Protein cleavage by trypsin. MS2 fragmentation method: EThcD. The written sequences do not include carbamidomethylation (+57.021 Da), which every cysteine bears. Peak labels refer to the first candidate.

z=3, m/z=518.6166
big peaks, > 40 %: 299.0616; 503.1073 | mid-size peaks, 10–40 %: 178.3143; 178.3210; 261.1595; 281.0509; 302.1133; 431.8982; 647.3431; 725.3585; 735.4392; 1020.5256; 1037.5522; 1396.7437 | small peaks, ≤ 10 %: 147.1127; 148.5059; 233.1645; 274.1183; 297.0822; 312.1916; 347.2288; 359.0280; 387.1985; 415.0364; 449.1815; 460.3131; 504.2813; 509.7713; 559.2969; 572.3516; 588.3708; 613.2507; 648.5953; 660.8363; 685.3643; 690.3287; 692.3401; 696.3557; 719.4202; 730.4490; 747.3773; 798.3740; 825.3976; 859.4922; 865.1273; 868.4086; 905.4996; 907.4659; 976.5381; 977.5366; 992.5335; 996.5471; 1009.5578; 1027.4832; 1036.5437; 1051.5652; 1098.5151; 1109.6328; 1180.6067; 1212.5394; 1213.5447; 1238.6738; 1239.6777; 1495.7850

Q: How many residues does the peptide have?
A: Its length is 13 residues.

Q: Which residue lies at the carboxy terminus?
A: R = arginine.

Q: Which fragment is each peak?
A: [(647.3431, "y11++"), (431.8982, "y11+++"), (559.2969, "z5"), (696.3557, "z6"), (825.3976, "z7"), (1051.5652, "z9"), (1180.6067, "z10"), (261.1595, "b2"), (504.2813, "c4"), (730.4490, "c6"), (859.4922, "c7"), (996.5471, "c8"), (1109.6328, "c9"), (1238.6738, "c10"), (1396.7437, "c12"), (233.1645, "a2"), (1239.6777, "c10 isotope")]

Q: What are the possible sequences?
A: FLPELLEHIETGR (99%)
Likely also present: DWFQLSLK (2+), giving y1 147.1127, b2 302.1133, y3 347.2288, b3 449.1815, y4 460.3131, y5 588.3708, b5 690.3287, y6 735.4392